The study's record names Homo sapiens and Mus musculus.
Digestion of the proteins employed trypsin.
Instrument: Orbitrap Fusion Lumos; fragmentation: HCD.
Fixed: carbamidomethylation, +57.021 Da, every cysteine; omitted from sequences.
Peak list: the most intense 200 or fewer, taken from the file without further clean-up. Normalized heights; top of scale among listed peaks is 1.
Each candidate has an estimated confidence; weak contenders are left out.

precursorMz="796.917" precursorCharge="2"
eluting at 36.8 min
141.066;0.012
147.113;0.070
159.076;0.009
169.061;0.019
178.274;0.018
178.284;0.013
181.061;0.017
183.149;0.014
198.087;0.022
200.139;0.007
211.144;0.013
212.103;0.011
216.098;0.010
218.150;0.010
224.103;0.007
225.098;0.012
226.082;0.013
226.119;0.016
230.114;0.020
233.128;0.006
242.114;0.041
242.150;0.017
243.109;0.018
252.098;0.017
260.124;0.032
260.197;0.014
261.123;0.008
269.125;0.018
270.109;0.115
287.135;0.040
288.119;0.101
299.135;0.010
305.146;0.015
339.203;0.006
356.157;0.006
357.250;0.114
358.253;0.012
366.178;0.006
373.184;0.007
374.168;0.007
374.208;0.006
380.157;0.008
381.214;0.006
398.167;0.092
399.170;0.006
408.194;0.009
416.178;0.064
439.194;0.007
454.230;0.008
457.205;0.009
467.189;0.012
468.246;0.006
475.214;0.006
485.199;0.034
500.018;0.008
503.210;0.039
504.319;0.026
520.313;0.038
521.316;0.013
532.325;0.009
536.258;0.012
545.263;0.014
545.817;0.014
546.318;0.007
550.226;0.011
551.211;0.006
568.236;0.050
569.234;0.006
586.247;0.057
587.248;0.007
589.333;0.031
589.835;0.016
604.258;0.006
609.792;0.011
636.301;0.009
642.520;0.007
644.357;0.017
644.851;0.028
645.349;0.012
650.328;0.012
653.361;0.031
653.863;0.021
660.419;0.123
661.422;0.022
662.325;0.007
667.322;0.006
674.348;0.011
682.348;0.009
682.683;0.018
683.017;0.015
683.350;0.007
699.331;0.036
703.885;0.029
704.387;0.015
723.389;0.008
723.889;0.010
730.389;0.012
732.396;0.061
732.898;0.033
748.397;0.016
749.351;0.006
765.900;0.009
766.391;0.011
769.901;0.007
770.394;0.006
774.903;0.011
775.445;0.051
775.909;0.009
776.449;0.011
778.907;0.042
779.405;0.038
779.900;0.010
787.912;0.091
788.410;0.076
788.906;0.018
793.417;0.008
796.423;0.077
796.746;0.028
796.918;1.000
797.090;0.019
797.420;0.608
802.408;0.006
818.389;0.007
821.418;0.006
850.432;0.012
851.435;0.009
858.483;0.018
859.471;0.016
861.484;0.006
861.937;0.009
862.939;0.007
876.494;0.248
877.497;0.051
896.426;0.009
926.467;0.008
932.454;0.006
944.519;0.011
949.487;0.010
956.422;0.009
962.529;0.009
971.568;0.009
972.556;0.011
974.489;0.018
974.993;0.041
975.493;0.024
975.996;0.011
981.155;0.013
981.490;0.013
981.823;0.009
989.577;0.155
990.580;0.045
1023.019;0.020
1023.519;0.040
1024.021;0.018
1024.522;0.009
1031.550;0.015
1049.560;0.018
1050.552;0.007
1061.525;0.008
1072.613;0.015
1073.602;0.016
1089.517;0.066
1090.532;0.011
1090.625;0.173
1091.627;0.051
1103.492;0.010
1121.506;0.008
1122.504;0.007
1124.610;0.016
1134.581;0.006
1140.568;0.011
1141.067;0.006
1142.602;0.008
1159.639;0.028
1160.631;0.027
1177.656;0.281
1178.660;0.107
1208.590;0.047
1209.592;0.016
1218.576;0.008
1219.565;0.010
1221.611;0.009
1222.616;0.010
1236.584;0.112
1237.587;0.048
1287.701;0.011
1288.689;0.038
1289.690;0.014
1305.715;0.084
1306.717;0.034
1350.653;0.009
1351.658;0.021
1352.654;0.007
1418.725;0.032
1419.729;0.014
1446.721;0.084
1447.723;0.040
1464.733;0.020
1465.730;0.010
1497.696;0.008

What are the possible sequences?
[Acetyl]-SGTQSTITDRFPLK, firm, 99%

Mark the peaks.
147.113 = y_1; 260.197 = y_2; 357.250 = y_3; 504.319 = y_4; 660.419 = y_5; 775.445 = y_6; 876.494 = y_7; 989.577 = y_8; 1090.625 = y_9; 545.817 = y_9++; 1177.656 = y_10; 589.333 = y_10++; 1305.715 = y_11; 653.361 = y_11++; 703.885 = y_12++; 732.396 = y_13++; 288.119 = b_3; 416.178 = b_4; 503.210 = b_5; 604.258 = b_6; 818.389 = b_8; 1089.517 = b_10; 545.263 = b_10++; 1236.584 = b_11; 667.322 = b_12++; 1446.721 = b_13; 858.483 = y_7-H2O; 859.471 = y_7-NH3; 971.568 = y_8-H2O; 972.556 = y_8-NH3; 1072.613 = y_9-H2O; 1073.602 = y_9-NH3; 1159.639 = y_10-H2O; 1287.701 = y_11-H2O; 1288.689 = y_11-NH3; 644.357 = y_11-H2O++; 644.851 = y_11-NH3++; 723.389 = y_13-H2O++; 723.889 = y_13-NH3++; 169.061 = b_2-H2O; 270.109 = b_3-H2O; 398.167 = b_4-H2O; 485.199 = b_5-H2O; 586.247 = b_6-H2O; 699.331 = b_7-H2O; 536.258 = b_10-H2O++; 1218.576 = b_11-H2O; 1219.565 = b_11-NH3; 609.792 = b_11-H2O++; 159.076 = a_2; 260.124 = a_3; 475.214 = a_5; 1061.525 = a_10; 1208.590 = a_11; 1418.725 = a_13; 787.912 = p-H2O++; 796.918 = p++; 183.149 = internal PL-CO; 198.087 = internal QS-H2O; 211.144 = internal PL; 212.103 = internal TQ-H2O; 216.098 = internal QS; 230.114 = internal TQ; 269.125 = internal GTQ-H2O; 287.135 = internal GTQ; 373.184 = internal TDR; 374.168 = internal GTQS; 358.253 = y_3 13C; 399.170 = b_4-H2O 13C; 546.318 = y_9++ 13C; 587.248 = b_6-H2O 13C; 589.835 = y_10++ 13C; 645.349 = y_11-NH3++ 13C; 653.863 = y_11++ 13C; 661.422 = y_5 13C; 704.387 = y_12++ 13C; 732.898 = y_13++ 13C; 776.449 = y_6 13C; 788.410 = p-H2O++ 13C; 788.906 = p-H2O++ 13C2; 797.420 = p++ 13C; 877.497 = y_7 13C; 990.580 = y_8 13C; 1091.627 = y_9 13C; 1178.660 = y_10 13C; 1209.592 = a_11 13C; 1237.587 = b_11 13C; 1289.690 = y_11-NH3 13C; 1306.717 = y_11 13C; 1419.729 = a_13 13C; 1447.723 = b_13 13C

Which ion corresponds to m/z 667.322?
m/z 667.322 is due to b_12++, that is, the first 12 residues (SGTQSTITDRFP), charge 2+.